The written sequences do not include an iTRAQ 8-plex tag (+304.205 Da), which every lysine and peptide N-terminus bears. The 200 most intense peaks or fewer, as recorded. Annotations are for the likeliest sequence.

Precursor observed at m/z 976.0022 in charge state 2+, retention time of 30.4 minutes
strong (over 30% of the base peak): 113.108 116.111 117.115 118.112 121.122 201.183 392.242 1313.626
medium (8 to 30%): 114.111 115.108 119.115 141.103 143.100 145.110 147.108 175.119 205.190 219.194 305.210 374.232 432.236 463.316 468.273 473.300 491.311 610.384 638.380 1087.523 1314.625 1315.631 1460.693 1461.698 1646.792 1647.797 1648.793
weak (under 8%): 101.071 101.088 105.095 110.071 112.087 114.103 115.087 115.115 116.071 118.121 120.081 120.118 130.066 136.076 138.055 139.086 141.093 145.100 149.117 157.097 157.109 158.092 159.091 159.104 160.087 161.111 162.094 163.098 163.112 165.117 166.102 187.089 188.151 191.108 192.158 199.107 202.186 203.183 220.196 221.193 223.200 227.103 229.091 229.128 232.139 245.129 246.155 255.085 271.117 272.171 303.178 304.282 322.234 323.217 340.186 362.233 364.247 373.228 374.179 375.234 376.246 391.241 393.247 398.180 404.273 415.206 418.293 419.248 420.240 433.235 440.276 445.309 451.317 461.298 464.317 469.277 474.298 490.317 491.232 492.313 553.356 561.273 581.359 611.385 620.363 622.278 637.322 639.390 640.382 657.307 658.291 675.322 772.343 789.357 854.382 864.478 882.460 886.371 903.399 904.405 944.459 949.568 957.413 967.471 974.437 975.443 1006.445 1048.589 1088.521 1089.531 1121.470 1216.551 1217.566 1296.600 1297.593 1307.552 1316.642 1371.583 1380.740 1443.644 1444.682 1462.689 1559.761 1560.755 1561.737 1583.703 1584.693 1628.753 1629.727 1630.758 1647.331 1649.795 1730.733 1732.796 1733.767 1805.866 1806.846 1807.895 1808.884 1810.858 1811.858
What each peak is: 175.119 -> y1; 246.155 -> y2; 432.236 -> y3; 561.273 -> y4; 675.322 -> y5; 789.357 -> y6; 903.399 -> y7; 1087.523 -> y9; 1216.551 -> y10; 1313.626 -> y11; 657.307 -> y11^2; 1460.693 -> y12; 1559.761 -> y13; 392.242 -> b1; 491.311 -> b2; 638.380 -> b3; 864.478 -> b5; 1048.589 -> b7; 157.109 -> y1-H2O; 158.092 -> y1-NH3; 229.128 -> y2-NH3; 415.206 -> y3-NH3; 658.291 -> y5-NH3; 772.343 -> y6-NH3; 886.371 -> y7-NH3; 957.413 -> y8-NH3; 1296.600 -> y11-NH3; 1443.644 -> y12-NH3; 473.300 -> b2-H2O; 620.363 -> b3-H2O; 364.247 -> a1; 463.316 -> a2; 610.384 -> a3; 967.471 -> prec-NH3^2; 199.107 -> internal PE-CO; 227.103 -> internal PE; 229.091 -> internal NN; 245.129 -> internal FP; 340.186 -> internal PEL; 112.087 -> Imm-R-NH3; 159.091 -> Imm-W; 305.210 -> whole tag; 113.108 -> reporter ion; 114.103 -> reporter ion; 114.111 -> reporter ion; 115.108 -> reporter ion; 115.115 -> reporter ion; 116.111 -> reporter ion; 117.115 -> reporter ion; 118.112 -> reporter ion; 118.121 -> reporter ion; 119.115 -> reporter ion; 120.118 -> reporter ion; 121.122 -> reporter ion; 393.247 -> b1 isotope; 433.235 -> y3 isotope; 464.317 -> a2 isotope; 492.313 -> b2 isotope; 611.385 -> a3 isotope; 904.405 -> y7 isotope; 1088.521 -> y9 isotope; 1089.531 -> y9 2nd isotope; 1297.593 -> y11-NH3 isotope; 1314.625 -> y11 isotope; 1315.631 -> y11 2nd isotope; 1316.642 -> y11 3rd isotope; 1461.698 -> y12 isotope; 1560.755 -> y13 isotope
Call: SVFPELANNNEWAR
Confidence in the match: 0.99
PTMs: only the fixed ones; Chemical formula: C80[13C]7H131N24[15N]O26; Theoretical neutral mass: 1949.9902 Da; Error: -0.2 ppm; Neutral mass: 1949.990 Da

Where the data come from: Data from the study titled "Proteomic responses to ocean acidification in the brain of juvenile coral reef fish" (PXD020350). Organism: Acanthochromis polyacanthus. Sample details: material: whole brain; time: juvenile, 5 weeks old; extract: protein, tryptic peptides, SCX fractionated; mixed channels: control and elevated CO2 (short-term, long-term, inter-generational) for sensitive and tolerant parental phenotypes. Digest: trypsin. The spectra were recorded on Q Exactive HF.